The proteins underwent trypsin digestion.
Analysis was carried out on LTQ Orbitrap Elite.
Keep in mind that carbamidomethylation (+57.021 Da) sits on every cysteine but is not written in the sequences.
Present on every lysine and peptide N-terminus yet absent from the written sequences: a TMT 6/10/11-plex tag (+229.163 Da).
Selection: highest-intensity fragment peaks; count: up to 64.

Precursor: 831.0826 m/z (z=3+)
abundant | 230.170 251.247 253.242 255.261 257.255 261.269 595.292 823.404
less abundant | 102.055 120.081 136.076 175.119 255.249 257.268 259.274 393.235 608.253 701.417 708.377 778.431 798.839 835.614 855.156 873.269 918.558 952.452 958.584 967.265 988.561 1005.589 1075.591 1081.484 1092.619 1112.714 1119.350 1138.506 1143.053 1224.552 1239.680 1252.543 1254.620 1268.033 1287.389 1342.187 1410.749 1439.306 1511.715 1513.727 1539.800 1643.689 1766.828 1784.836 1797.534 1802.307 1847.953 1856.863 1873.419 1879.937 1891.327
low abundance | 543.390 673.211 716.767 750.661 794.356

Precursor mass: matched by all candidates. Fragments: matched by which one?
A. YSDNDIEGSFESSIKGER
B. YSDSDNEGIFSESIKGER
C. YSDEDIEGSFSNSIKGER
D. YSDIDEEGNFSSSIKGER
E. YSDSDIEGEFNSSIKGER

Option D.

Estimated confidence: 99%
Peak identities: [(102.06, "immonium E"), (120.08, "immonium F"), (136.08, "immonium Y"), (175.12, "y_1"), (230.17, "cleaved tag"), (393.24, "b_1"), (595.29, "b_3"), (701.42, "y_4-NH3"), (708.38, "b_4"), (823.40, "b_5"), (918.56, "y_6"), (952.45, "b_6"), (988.56, "y_7-NH3"), (1005.59, "y_7"), (1075.59, "y_8-NH3"), (1081.48, "b_7"), (1092.62, "y_8"), (1138.51, "b_8"), (1224.55, "a_9"), (1239.68, "y_9"), (1252.54, "b_9"), (1410.75, "y_11"), (1539.80, "y_12"), (1643.69, "b_13-NH3"), (1766.83, "y_14-NH3"), (1879.94, "y_15-NH3")]